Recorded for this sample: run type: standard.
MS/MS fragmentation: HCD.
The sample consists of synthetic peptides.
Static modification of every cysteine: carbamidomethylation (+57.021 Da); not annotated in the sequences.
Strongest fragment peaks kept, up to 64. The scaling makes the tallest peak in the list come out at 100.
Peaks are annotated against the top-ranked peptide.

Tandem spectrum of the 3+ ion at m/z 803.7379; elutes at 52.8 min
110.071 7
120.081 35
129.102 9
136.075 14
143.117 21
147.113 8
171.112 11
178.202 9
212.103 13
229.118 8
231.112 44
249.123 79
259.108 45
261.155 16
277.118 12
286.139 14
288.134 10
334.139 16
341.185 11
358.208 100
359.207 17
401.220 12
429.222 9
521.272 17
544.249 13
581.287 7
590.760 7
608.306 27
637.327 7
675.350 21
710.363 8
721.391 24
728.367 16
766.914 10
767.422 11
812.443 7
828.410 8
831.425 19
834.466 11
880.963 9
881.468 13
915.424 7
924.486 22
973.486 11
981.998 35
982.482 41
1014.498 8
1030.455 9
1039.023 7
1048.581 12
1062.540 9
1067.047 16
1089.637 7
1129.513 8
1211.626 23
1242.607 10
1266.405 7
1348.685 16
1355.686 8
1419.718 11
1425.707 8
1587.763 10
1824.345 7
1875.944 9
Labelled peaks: y1 147.113; y2 261.155; y3 358.208; y4 521.272; y5 608.306; y6 721.391; y7 834.466; y9 1048.581; y10 1211.626; y11 1348.685; y12 1419.718; y12++ 710.363; y13++ 766.914; y14++ 831.425; y15++ 880.963; y16++ 924.486; y17++ 981.998; y19++ 1067.047; b2 277.118; b3 334.139; y1-H2O 129.102; y3-NH3 341.185; y17-NH3++ 973.486; b2-H2O 259.108; b4-H2O 429.222; b5-H2O 544.249; a2 249.123; internal GL-CO 143.117; internal GL 171.112; internal PN 212.103; internal LD 229.118; internal GLD 286.139; imm. H 110.071; imm. F 120.081; imm. Y 136.075; y13++ 13C 767.422; y15++ 13C 881.468
Top hit: EFGLDSVELAHYDVLLSYPNK (confidence 99%)
Modified residues: none
Precursor mass error: +0.8 ppm
Bonds covered: 18 of 20
Residues whose order the peaks leave open: E1-F2, D13-V14